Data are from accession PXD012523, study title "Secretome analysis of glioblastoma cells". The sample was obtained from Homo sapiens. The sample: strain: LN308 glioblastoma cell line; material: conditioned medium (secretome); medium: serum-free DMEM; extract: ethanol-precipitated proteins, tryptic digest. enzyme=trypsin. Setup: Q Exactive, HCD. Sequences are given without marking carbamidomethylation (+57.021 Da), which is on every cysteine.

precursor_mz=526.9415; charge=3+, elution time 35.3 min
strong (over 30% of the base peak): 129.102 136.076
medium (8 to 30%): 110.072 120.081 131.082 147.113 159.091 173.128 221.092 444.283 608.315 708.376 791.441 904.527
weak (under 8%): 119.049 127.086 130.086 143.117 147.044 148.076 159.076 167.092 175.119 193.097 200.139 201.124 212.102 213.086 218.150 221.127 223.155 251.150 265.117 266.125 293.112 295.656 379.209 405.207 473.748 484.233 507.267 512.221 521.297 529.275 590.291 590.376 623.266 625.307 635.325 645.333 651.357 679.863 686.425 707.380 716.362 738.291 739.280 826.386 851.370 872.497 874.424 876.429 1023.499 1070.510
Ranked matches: {"YGGPYHIGGSPFKAK": "99%"}
Modified residues: none
Formula: C75H107N19O19
Monoisotopic mass: 1577.7991 Da
Precursor mass error: +2.3 ppm
Cleavages seen: 8 of 14
Organism: Homo sapiens
Fragment matches: 110.072 Imm-H; 120.081 Imm-F; 129.102 y1-H2O; 130.086 y1-NH3; 136.076 Imm-Y; 147.113 y1; 193.097 a2; 200.139 y2-H2O; 201.124 y2-NH3; 212.102 int GGP; 218.150 y2; 221.092 b2; 223.155 int HI-CO; 251.150 int HI; 521.297 y10^2+; 625.307 int PYHIGG; 651.357 y12^2+; 679.863 y13^2+; 708.376 y14^2+; 791.441 y8; 904.527 y9